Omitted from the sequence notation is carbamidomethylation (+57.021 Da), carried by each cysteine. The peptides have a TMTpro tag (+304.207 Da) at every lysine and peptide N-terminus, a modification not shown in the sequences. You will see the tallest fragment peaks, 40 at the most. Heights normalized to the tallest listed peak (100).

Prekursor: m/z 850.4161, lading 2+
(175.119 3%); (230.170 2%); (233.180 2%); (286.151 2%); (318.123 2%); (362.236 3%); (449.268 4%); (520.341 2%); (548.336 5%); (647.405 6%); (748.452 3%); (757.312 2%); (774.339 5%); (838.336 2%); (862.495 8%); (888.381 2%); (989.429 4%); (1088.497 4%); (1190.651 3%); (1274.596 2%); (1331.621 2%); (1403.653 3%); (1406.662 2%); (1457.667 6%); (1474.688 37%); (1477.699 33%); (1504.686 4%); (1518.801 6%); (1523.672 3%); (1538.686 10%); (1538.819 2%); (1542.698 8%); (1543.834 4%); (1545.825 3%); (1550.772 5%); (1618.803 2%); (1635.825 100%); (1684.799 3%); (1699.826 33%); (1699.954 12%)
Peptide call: GSVVTNPCVM[Oxidation]CR
Certainty: 90%
Mods: oxidation on M10 | Formula: C62[13C]7H119N19[15N]2O22S3 | Theoretical neutral mass: 1698.8176 Da | Mass error: +0.0 ppm | Matched intensity: 26% | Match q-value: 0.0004 | Protein match: DnaJ homolog subfamily A member 3, mitochondrial (DNAJA3, A0A9F3QUR9) | Observed mass: 1698.818 Da | Residues whose order the peaks leave open: P7-C11
Labelled peaks:
y1+ 175.119
y6+ 838.336
b1+ 362.236
b2+ 449.268
b3+ 548.336
b4+ 647.405
b5+ 748.452
b6+ 862.495
y2-NH3+ 318.123
y6-CH4SO+ 774.339
y7-CH4SO+ 888.381
y8-CH4SO+ 989.429
y9-CH4SO+ 1088.497
y11-CH4SO+ 1274.596
a3+ 520.341
parent+ 1699.826

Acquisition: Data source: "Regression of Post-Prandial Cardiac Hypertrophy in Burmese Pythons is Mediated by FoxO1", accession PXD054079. Species: Python bivittatus. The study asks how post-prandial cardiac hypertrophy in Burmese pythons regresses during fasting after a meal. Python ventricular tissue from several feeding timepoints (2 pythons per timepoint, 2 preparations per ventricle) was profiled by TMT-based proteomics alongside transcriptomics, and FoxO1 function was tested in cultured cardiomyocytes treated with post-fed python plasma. Recorded for this sample: material: heart ventricle tissue; mixed: pooled feeding timepoints (TMT multiplex). The protein sample was treated with trypsin for digestion. Measured on Q Exactive HF-X. The software merged each recognised isotope cluster into one peak at charge 1.